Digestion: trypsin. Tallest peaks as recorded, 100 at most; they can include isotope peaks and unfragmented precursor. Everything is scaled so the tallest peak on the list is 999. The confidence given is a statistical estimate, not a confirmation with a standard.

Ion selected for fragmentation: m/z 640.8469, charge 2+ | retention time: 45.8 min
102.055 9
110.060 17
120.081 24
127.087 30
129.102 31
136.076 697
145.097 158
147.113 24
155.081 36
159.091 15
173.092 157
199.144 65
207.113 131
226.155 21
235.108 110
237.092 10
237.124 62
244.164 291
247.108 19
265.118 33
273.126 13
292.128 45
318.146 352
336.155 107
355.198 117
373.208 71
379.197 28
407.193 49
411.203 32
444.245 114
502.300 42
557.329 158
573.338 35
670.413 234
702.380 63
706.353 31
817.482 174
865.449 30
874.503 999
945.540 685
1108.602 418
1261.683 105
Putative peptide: ATYAGFLLAEPK, probability 99%
Modified residues: none
Theoretical neutral mass: 1279.6812 Da
Precursor error: -1.6 ppm
Explained intensity: 92%
Cleavages seen: 10 of 11
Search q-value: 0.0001
Neutral mass: 1279.679 Da
Residues the ladder does not order: A1-T2
Fragment assignments: 874.503 [y8], 136.076 [Y immonium], 945.540 [y9], 1108.602 [y10], 318.146 [b3-18], 244.164 [y2], 670.413 [y6], 817.482 [y7], 145.097 [a2], 557.329 [y5], 173.092 [b2], 207.113 [internal YA-28], 355.198 [y3-18], 444.245 [y4], 235.108 [internal YA], 336.155 [b3], 373.208 [y3], 237.124 [internal TY-28], 407.193 [b4], 292.128 [internal YAG], 155.081 [b2-18], 265.118 [internal TY], 129.102 [y1-18], 706.353 [b7-18], 379.197 [a4], 147.113 [y1], 120.081 [F immonium], 226.155 [y2-18], 247.108 [internal TY-18], 102.055 [E immonium]